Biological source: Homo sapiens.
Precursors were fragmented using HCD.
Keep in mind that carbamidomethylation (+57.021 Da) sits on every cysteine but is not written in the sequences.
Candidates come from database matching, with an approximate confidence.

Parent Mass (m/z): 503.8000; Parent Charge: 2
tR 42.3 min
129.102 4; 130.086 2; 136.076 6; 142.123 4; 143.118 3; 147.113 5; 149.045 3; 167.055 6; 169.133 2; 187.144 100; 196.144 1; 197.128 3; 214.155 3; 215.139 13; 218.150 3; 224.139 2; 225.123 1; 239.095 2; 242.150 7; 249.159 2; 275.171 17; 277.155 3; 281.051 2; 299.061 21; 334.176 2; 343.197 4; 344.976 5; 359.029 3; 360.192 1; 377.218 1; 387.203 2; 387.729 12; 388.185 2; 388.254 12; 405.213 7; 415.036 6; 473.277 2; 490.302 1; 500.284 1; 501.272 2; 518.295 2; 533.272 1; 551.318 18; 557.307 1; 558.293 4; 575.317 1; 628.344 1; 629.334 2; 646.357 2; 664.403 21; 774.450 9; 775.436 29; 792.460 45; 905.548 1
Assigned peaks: y_1 = 147.113 | y_2 = 218.150 | y_3 = 275.171 | y_4 = 388.254 | y_5 = 551.318 | y_6 = 664.403 | y_7 = 792.460 | y_8 = 905.548 | b_2 = 215.139 | b_3 = 343.197 | y_1-H2O = 129.102 | y_1-NH3 = 130.086 | y_7-NH3 = 775.436 | b_2-H2O = 197.128 | a_2 = 187.144 | internal IQ-CO = 214.155 | internal IQ = 242.150 | internal LY-CO = 249.159 | internal LY = 277.155 | internal YLG = 334.176 | internal QLY = 405.213 | internal IQLY = 518.295 | imm Y = 136.076
Candidates, best first:
1. TIQLYLGAK: 0.99
PTMs: none
Molecular formula: C47H79N11O13
Theoretical neutral mass: 1005.5859 Da
Bond coverage: 8 of 8
From protein: BPI fold-containing family B member 1 (BPIFB1, Q8TDL5)
Residues: 243-251
Organism: Homo sapiens
Neutral mass: 1005.585 Da
Order not fixed by the main ion series: none